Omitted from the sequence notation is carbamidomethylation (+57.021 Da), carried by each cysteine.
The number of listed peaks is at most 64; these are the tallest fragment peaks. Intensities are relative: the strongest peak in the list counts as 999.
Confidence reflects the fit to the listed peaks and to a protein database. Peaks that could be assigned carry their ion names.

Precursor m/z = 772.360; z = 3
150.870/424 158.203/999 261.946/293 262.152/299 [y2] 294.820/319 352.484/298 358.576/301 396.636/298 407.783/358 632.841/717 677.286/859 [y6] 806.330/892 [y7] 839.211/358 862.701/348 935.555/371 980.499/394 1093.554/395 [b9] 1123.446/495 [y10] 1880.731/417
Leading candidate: EALKEFDFLVTSEEGDNESR
P(correct): 0.90
PTMs: none; Chemical formula: C99H151N25O39; Calculated mass: 2314.0601 Da; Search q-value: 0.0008; Protein match: Striatin (STRN, O43815); Position in protein: 283-302; Protein's organism: Homo sapiens

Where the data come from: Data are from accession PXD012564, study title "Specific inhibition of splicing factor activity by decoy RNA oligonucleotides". Origin (species): Homo sapiens. Experimental condition: strain: HEK293; material: nuclear extract; extract: biotinylated RNA oligonucleotide pull-down. The digesting enzyme was trypsin. Run on Q Exactive. These are deconvoluted peaks, so an ion of higher charge, the precursor included, can appear at its 1+ m/z.